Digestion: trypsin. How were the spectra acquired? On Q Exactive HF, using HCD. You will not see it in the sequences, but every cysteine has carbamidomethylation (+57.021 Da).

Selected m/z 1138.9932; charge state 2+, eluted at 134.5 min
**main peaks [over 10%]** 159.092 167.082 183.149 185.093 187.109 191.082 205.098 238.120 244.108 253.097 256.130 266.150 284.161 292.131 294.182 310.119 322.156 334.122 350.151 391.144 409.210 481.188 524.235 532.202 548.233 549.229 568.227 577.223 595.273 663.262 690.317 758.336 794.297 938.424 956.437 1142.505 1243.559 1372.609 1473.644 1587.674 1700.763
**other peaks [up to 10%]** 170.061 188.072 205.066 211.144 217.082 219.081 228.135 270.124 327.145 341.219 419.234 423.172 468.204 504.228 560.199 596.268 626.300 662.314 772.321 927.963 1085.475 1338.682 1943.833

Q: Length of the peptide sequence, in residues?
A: It has 19 residues.

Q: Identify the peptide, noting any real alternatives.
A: WM(+15.99)GWINTETGEPTYADDFK (very high)

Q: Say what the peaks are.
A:
- y2, 294.182
- y3, 409.210
- y4, 524.235
- y5, 595.273
- y6, 758.336
- y8, 956.437
- y9, 1085.475
- y10, 1142.505
- y11, 1243.559
- y12, 1372.609
- y13, 1473.644
- y14, 1587.674
- y15, 1700.763
- b2, 334.122
- b3, 391.144
- b4, 577.223
- b5, 690.317
- y8-18, 938.424
- b2-64, 270.124
- b3-64, 327.145
- a4, 549.229
- a5, 662.314
- internal M(+15.99)G, 205.066
- internal IN, 228.135
- internal GW, 244.108
- internal M(+15.99)GWI, 504.228
- internal PTYAD, 548.233
- internal PTYADD, 663.262
- Imm-W, 159.092

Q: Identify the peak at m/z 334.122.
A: That's b2 at m/z 334.122, in other words the first 2 residues (WM), charge 1+.

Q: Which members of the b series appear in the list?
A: b2, b3, b4 and b5.

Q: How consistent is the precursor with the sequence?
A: That is an error of -0.6 ppm, since the calculated m/z is 1138.9939.

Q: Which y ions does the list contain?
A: y2, y3, y4, y5, y6, y8, y9, y10, y11, y12, y13, y14 and y15.